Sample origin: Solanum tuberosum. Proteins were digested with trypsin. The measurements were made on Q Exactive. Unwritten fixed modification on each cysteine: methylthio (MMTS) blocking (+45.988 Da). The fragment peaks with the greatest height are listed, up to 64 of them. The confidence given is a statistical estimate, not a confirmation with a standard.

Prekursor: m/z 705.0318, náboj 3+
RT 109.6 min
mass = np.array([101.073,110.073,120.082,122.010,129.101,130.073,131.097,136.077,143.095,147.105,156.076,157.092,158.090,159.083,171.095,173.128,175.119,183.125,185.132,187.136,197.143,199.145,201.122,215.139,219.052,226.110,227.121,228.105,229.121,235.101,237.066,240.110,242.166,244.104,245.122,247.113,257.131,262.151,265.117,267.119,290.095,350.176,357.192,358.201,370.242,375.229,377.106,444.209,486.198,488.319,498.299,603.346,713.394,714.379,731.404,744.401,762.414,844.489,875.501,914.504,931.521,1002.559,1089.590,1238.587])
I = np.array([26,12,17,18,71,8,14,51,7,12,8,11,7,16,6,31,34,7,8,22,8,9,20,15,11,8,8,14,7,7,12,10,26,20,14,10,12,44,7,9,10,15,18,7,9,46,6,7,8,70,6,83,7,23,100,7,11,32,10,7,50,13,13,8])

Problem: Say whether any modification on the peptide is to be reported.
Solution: The answer is no.

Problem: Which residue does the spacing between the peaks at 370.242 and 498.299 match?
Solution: They sit 128.057 apart, and that matches glutamine (Q) (residue mass 128.059).

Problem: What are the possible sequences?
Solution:
  LKQQYTLCSASLQDIISR, 0.99

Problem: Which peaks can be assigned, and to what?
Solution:
| m/z | ion |
|---|---|
| 175.119 | y1 |
| 262.151 | y2 |
| 488.319 | y4 |
| 603.346 | y5 |
| 731.404 | y6 |
| 844.489 | y7 |
| 931.521 | y8 |
| 1002.559 | y9 |
| 1089.590 | y10 |
| 1238.587 | y11 |
| 370.242 | b3 |
| 498.299 | b4 |
| 762.414 | b6 |
| 875.501 | b7 |
| 158.090 | y1-NH3 |
| 245.122 | y2-NH3 |
| 713.394 | y6-H2O |
| 714.379 | y6-NH3 |
| 744.401 | b6-H2O |
| 173.128 | int SL-CO |
| 201.122 | int SL |
| 215.139 | int TL |
| 265.117 | int YT |
| 444.209 | int SLQD |
| 136.077 | immonium Y |

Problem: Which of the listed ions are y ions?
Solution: y1, y2, y4, y5, y6, y7, y8, y9, y10 and y11.